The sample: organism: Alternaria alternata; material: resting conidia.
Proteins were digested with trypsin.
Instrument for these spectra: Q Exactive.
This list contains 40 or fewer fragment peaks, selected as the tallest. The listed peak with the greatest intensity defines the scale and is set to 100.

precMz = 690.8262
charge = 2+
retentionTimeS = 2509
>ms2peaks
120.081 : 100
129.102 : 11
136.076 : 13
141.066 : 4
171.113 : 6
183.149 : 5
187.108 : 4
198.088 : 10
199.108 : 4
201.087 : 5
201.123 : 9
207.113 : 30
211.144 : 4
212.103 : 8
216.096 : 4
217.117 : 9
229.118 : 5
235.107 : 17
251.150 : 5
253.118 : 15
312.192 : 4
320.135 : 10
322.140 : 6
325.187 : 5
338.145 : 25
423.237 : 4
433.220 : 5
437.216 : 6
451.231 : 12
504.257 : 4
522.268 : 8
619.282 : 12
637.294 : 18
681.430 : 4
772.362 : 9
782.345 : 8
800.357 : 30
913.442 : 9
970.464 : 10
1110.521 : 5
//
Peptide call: EAHLADYLGASFS
Assignment confidence: 99%
Formula: C62H89N15O21 | Calculated monoisotopic mass: 1379.6357 Da | Precursor error: +1.5 ppm | Matched intensity: 77% | Protein: 60S ribosomal protein L6 (AA0117_g6467, A0A177DLR6) | Precursor neutral mass: 1379.638 Da | Order not shown by the fragments: E1-A2, A10-S11, F12-S13
What each peak is: 120.081 (imm F), 800.357 (b7), 338.145 (b3), 637.294 (b6), 235.107 (y2-H2O), 253.118 (y2), 136.076 (imm Y), 619.282 (b6-H2O), 451.231 (b4), 198.088 (internal-GAS-H2O), 320.135 (b3-H2O), 970.464 (b9), 913.442 (b8), 772.362 (a7), 522.268 (b5), 782.345 (b7-H2O), 322.140 (y3-H2O), 171.113 (internal-LG), 437.216 (internal-HLAD), 201.087 (b2), 433.220 (b4-H2O), 251.150 (internal-HL), 1110.521 (b11-H2O), 216.096 (internal-GAS), 504.257 (b5-H2O), 423.237 (a4)